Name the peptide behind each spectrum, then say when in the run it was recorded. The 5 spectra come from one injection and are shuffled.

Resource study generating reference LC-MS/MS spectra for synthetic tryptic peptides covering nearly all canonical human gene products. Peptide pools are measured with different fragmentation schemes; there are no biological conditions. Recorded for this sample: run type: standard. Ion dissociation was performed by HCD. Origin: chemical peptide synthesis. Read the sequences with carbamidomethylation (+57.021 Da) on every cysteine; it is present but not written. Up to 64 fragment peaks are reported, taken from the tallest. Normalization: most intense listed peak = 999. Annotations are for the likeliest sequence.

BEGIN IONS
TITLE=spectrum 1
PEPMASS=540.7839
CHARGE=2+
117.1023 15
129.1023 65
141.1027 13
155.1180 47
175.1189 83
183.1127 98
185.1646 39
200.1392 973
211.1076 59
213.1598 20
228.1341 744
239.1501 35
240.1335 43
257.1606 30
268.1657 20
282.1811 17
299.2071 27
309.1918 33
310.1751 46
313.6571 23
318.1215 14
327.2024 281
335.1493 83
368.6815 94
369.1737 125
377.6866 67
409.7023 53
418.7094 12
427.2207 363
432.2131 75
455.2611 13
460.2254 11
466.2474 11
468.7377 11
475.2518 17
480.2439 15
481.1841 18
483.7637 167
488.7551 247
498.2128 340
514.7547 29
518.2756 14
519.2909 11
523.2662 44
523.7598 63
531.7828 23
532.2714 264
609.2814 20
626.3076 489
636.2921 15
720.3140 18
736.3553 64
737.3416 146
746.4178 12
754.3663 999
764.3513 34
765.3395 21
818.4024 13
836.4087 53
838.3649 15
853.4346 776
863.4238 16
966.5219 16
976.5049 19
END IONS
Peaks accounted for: y1+ = 175.1189, y2+ = 335.1493, y3+ = 498.2128, y4+ = 626.3076, y4++ = 313.6571, y5+ = 754.3663, y5++ = 377.6866, y6+ = 853.4346, y6++ = 427.2207, y7+ = 966.5219, y7++ = 483.7637, b2+ = 228.1341, b3+ = 327.2024, b4+ = 455.2611, b6+ = 746.4178, y2-NH3+ = 318.1215, y3-NH3+ = 481.1841, y4-NH3+ = 609.2814, y5-NH3+ = 737.3416, y5-NH3++ = 369.1737, y6-NH3+ = 836.4087, y6-NH3++ = 418.7094, y7-NH3++ = 475.2518, b2-NH3+ = 211.1076, b3-H2O+ = 309.1918, b3-NH3+ = 310.1751, a2+ = 200.1392, a3+ = 299.2071, parent-H2O++ = 531.7828, parent-NH3++ = 532.2714, internal-LV-CO = 185.1646, internal-LV = 213.1598, internal-QK = 257.1606, internal-VQKY = 519.2909
Top hit: NLVQKYCR, 99%
Eluted at 19.0 min

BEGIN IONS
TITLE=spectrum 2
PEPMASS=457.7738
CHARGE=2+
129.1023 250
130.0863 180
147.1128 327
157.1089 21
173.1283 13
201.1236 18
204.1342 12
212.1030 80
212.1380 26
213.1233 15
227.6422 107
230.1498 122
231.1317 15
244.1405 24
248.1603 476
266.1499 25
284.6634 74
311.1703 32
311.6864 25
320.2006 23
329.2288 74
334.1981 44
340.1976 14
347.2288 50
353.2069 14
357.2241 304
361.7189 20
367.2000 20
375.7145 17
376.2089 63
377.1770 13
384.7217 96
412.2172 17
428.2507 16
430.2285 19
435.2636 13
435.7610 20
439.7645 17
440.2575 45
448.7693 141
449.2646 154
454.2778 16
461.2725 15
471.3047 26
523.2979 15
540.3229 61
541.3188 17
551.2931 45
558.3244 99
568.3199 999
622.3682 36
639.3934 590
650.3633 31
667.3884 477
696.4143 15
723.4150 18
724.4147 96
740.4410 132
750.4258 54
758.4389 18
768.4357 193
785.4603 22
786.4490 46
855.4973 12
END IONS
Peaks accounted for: y1+ = 147.1128, y2+ = 248.1603, y3+ = 347.2288, y4+ = 461.2725, y5+ = 558.3244, y7+ = 758.4389, b2+ = 244.1405, b3+ = 357.2241, b4+ = 454.2778, b4++ = 227.6422, b5+ = 568.3199, b5++ = 284.6634, b6+ = 667.3884, b6++ = 334.1981, b7+ = 768.4357, b7++ = 384.7217, y1-H2O+ = 129.1023, y1-NH3+ = 130.0863, y2-H2O+ = 230.1498, y2-NH3+ = 231.1317, b3-NH3+ = 340.1976, b5-NH3+ = 551.2931, b6-NH3+ = 650.3633, b7-H2O+ = 750.4258, b7-H2O++ = 375.7145, b7-NH3++ = 376.2089, a3+ = 329.2288, a5+ = 540.3229, a6+ = 639.3934, a7+ = 740.4410, parent-H2O++ = 448.7693, parent-NH3++ = 449.2646, internal-SI-CO = 173.1283, internal-SI = 201.1236, internal-PN = 212.1030, internal-PNV = 311.1703, internal-SIPN = 412.2172
Top hit: RSIPNVTK, 99%
Eluted at 17.0 min

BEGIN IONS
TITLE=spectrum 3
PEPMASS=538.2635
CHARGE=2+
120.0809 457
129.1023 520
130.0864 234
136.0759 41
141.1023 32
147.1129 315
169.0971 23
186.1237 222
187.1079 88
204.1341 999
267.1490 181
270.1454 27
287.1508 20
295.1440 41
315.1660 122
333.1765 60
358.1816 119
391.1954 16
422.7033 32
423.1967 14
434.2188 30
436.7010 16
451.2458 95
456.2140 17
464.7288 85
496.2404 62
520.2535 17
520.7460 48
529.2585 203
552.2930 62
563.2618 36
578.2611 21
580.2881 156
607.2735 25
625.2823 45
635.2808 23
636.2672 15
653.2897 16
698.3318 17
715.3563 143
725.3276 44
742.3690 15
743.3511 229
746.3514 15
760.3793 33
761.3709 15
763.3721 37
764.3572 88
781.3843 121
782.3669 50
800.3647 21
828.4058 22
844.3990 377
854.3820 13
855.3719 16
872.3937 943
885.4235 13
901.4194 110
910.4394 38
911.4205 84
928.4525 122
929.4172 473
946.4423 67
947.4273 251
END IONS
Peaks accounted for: y1+ = 147.1129, y2+ = 204.1341, y3+ = 333.1765, y4+ = 496.2404, y5+ = 625.2823, y6+ = 781.3843, y6++ = 391.1954, y7+ = 928.4525, y7++ = 464.7288, b2+ = 295.1440, b3+ = 451.2458, b4+ = 580.2881, b5+ = 743.3511, b6+ = 872.3937, b6++ = 436.7010, b7+ = 929.4172, y1-H2O+ = 129.1023, y1-NH3+ = 130.0864, y2-H2O+ = 186.1237, y2-NH3+ = 187.1079, y3-H2O+ = 315.1660, y5-H2O+ = 607.2735, y6-H2O+ = 763.3721, y6-NH3+ = 764.3572, y7-H2O+ = 910.4394, b3-NH3+ = 434.2188, b4-NH3+ = 563.2618, b6-H2O+ = 854.3820, b6-NH3+ = 855.3719, a2+ = 267.1490, a4+ = 552.2930, a5+ = 715.3563, a6+ = 844.3990, a7+ = 901.4194, parent-H2O++ = 529.2585, internal-REYE = 578.2611, imm(F) = 120.0809, imm(Y) = 136.0759
Top hit: FFREYEGK, 99%
Eluted at 22.5 min

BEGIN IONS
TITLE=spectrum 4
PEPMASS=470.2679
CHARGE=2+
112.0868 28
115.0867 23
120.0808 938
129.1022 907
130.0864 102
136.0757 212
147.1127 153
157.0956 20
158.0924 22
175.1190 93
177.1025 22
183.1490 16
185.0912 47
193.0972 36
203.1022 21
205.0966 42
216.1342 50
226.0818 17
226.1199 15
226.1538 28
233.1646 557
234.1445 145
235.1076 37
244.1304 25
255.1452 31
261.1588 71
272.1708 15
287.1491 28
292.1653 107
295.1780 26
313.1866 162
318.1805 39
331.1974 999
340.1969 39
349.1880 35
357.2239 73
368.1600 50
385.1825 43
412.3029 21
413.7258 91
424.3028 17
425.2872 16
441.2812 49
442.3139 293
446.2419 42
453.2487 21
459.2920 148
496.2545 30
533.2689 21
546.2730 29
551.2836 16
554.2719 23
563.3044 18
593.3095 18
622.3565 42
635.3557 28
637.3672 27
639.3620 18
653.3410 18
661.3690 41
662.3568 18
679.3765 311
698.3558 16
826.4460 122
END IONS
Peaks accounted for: y1+ = 147.1127, y2+ = 234.1445, y3+ = 331.1974, y4+ = 459.2920, y5+ = 622.3565, y6+ = 679.3765, y7+ = 826.4460, y7++ = 413.7258, b2+ = 261.1588, b3+ = 318.1805, y1-H2O+ = 129.1022, y1-NH3+ = 130.0864, y2-H2O+ = 216.1342, y3-H2O+ = 313.1866, y4-H2O+ = 441.2812, y6-H2O+ = 661.3690, a2+ = 233.1646, internal-PS-CO = 157.0956, internal-FG-CO = 177.1025, internal-PS = 185.0912, internal-FG = 205.0966, internal-KP = 226.1538, internal-YK = 292.1653, internal-GYK = 349.1880, internal-FGY = 368.1600, internal-GYKP = 446.2419, internal-FGYK = 496.2545, imm(F) = 120.0808, imm(Y) = 136.0757
Top hit: LFGYKPSK, 99%
Eluted at 26.0 min

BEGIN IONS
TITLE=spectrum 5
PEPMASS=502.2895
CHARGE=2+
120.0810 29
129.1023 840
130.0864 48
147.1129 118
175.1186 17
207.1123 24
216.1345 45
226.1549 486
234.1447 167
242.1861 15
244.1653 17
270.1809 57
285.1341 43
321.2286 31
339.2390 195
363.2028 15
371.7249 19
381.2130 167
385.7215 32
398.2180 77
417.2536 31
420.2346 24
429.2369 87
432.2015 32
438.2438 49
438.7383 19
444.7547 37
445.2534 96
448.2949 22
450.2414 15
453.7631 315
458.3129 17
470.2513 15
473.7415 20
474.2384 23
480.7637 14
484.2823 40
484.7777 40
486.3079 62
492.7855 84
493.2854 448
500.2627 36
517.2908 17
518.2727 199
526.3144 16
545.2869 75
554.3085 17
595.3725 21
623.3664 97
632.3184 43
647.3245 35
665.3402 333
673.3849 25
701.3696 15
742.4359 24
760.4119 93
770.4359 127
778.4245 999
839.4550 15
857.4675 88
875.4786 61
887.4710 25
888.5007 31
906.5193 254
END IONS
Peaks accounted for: y1+ = 147.1129, y2+ = 234.1447, y3+ = 381.2130, y4+ = 518.2727, y5+ = 665.3402, y6+ = 778.4245, y7+ = 906.5193, y7++ = 453.7631, b2+ = 226.1549, b3+ = 339.2390, b4+ = 486.3079, b5+ = 623.3664, b6+ = 770.4359, b6++ = 385.7215, b7+ = 857.4675, b7++ = 429.2369, y1-H2O+ = 129.1023, y1-NH3+ = 130.0864, y2-H2O+ = 216.1345, y3-H2O+ = 363.2028, y4-H2O+ = 500.2627, y5-H2O+ = 647.3245, y6-H2O+ = 760.4119, y7-H2O+ = 888.5007, y7-H2O++ = 444.7547, y7-NH3++ = 445.2534, b3-H2O+ = 321.2286, b7-H2O+ = 839.4550, b7-H2O++ = 420.2346, a4+ = 458.3129, a5+ = 595.3725, a6+ = 742.4359, parent-H2O++ = 493.2854, internal-KL = 242.1861, internal-FH = 285.1341, internal-LFH = 398.2180, internal-FHF = 432.2015, internal-KLFH = 526.3144, internal-LFHF = 545.2869, imm(F) = 120.0810
Top hit: PKLFHFSK, 99%
Eluted at 25.8 min